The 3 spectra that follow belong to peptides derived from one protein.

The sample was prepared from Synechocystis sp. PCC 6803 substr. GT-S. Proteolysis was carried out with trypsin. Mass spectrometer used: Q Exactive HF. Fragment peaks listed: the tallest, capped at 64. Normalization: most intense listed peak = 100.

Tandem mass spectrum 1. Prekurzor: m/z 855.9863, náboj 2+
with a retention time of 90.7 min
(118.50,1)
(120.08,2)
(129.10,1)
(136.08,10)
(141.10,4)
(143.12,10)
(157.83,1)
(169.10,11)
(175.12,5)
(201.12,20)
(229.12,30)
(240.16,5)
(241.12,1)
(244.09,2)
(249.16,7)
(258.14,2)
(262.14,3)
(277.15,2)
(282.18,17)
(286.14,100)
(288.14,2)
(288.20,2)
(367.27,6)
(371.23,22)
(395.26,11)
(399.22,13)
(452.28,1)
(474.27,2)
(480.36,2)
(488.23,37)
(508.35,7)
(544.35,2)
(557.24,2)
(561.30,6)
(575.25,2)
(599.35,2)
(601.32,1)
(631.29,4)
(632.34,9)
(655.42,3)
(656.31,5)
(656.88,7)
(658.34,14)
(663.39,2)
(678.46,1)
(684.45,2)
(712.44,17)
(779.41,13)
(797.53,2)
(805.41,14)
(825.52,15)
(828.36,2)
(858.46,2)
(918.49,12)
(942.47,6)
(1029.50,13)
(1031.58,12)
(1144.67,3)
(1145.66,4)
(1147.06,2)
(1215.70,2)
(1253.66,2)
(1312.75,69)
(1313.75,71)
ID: DLGIPAIILFGIPEDK
Confidence: 0.99
Fragment matches:
| m/z | ion |
|---|---|
| 120.08 | immonium F |
| 129.10 | y_1-H2O |
| 141.10 | int PA-CO |
| 169.10 | int PA |
| 201.12 | a_2 |
| 229.12 | b_2 |
| 258.14 | a_3 |
| 262.14 | y_2 |
| 282.18 | int IPA |
| 286.14 | b_3 |
| 371.23 | a_4 |
| 395.26 | int IPAI |
| 399.22 | b_4 |
| 488.23 | y_4 |
| 508.35 | int PAIIL |
| 599.35 | y_11-H2O++ |
| 601.32 | y_5 |
| 655.42 | int PAIILF |
| 656.88 | y_12++ |
| 658.34 | y_6 |
| 805.41 | y_7 |
| 918.49 | y_8 |
| 1031.58 | y_9 |
| 1144.67 | y_10 |
| 1215.70 | y_11 |
| 1312.75 | y_12 |
| 1313.75 | y_12 13C |

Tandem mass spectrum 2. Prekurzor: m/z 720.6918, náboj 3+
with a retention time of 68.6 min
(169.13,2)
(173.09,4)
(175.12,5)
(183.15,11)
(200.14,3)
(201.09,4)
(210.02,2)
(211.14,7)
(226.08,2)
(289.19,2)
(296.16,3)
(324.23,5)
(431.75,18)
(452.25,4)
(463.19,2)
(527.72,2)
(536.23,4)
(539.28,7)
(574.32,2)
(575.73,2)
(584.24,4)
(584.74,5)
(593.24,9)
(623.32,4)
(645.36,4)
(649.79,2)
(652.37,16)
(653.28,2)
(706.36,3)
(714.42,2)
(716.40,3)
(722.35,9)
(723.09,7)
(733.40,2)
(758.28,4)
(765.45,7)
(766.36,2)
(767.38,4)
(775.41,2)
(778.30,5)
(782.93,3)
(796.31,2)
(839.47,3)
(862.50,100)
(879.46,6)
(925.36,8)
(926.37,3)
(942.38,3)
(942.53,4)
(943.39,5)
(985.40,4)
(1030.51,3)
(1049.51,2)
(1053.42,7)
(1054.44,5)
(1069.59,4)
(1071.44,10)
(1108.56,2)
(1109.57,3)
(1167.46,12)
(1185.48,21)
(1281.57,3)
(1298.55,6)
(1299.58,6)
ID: EALDDHDFQNIPILSYAAK
Confidence: 0.99
Fragment matches:
| m/z | ion |
|---|---|
| 173.09 | a_2 |
| 183.15 | int IP-CO |
| 200.14 | y_2-H2O |
| 201.09 | b_2 |
| 211.14 | int IP |
| 289.19 | y_3 |
| 296.16 | b_3-H2O |
| 324.23 | int IPI |
| 431.75 | y_8++ |
| 452.25 | y_4 |
| 463.19 | b_8-H2O++ |
| 536.23 | b_9++ |
| 539.28 | y_5 |
| 574.32 | int PILSY |
| 584.24 | b_10-H2O++ |
| 584.74 | b_10-NH3++ |
| 593.24 | b_10++ |
| 645.36 | int PILSYA |
| 649.79 | b_11++ |
| 652.37 | y_6 |
| 765.45 | y_7 |
| 778.30 | b_7-H2O |
| 796.31 | b_7 |
| 862.50 | y_8 |
| 925.36 | b_8-H2O |
| 943.39 | b_8 |
| 1053.42 | b_9-H2O |
| 1071.44 | b_9 |
| 1167.46 | b_10-H2O |
| 1185.48 | b_10 |

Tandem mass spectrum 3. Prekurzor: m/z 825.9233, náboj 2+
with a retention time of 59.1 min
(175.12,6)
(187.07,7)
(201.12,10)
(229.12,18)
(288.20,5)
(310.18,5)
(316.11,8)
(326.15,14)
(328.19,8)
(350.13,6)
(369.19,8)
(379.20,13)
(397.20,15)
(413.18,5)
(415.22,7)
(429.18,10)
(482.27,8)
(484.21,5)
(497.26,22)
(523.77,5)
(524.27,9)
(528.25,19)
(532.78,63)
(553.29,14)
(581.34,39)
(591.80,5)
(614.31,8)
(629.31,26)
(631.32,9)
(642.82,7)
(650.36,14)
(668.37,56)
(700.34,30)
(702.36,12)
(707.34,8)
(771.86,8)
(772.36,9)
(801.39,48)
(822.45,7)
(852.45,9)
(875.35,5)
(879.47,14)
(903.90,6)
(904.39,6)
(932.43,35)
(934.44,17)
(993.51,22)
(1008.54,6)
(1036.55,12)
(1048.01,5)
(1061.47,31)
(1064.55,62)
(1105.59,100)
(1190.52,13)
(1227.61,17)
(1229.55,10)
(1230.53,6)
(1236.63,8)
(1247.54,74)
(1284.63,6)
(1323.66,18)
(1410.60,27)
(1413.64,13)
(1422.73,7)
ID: EVVSMPGVYQLSVDK
Confidence: 0.99
Fragment matches:
| m/z | ion |
|---|---|
| 201.12 | a_2 |
| 229.12 | b_2 |
| 310.18 | b_3-H2O |
| 328.19 | b_3 |
| 415.22 | b_4 |
| 553.29 | y_10++ |
| 852.45 | y_7 |
| 1008.54 | y_9 |
| 1105.59 | y_10 |
| 1236.63 | y_11 |
| 1323.66 | y_12 |
| 1422.73 | y_13 |

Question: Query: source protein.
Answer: Delta-aminolevulinic acid dehydratase (hemB, P77969).

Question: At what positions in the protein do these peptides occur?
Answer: EVVSMPGVYQLSVDK (45-59), DLGIPAIILFGIPEDK (69-84), EALDDHDFQNIPILSYAAK (180-198).

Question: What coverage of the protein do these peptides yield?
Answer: 15% of the protein: 50 of 327 residues.